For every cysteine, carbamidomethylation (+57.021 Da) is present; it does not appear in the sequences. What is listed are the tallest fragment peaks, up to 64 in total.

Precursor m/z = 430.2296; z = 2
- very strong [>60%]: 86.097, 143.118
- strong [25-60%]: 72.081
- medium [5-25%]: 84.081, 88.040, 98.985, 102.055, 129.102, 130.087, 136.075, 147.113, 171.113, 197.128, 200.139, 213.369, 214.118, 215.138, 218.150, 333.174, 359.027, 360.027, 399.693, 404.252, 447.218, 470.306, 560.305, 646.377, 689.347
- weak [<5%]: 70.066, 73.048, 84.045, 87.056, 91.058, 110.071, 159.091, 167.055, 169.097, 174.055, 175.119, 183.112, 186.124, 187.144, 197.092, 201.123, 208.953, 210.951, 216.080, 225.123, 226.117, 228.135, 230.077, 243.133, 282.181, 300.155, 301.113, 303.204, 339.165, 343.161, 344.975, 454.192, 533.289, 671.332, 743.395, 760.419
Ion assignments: 147.11 -> y1 +K, 218.15 -> y2 +A, 333.17 -> y3 +D, 560.31 -> y5 +NL, 689.35 -> y6 +E, 171.11 -> b2 +LG, 300.16 -> b3 +E, 129.10 -> y1-H2O, 130.09 -> y1-NH3, 200.14 -> y2-H2O, 201.12 -> y2-NH3, 671.33 -> y6-H2O, 143.12 -> a2, 228.14 -> internal-NL, 301.11 -> internal-GEN, 343.16 -> internal-NLD, 84.05 -> imm(E-H2O), 84.08 -> imm(K-NH3), 86.10 -> imm(L/I), 87.06 -> imm(N), 88.04 -> imm(D), 102.06 -> imm(E)
First choice: LGENLDAK
Confidence: 95%
Runners-up: none
Chemical formula: C36H62N10O14; Share of listed intensity explained: 57%; Cleavages seen: 5 of 7; Precursor neutral mass: 858.445 Da

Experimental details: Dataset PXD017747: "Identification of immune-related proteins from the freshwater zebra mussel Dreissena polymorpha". Organism of origin: Dreissena polymorpha. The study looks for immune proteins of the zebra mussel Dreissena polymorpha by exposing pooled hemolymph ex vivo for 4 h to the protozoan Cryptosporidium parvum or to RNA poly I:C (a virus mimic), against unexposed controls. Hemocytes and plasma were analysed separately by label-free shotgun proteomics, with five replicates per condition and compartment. Digestion enzyme: trypsin. Data were collected on Q Exactive HF.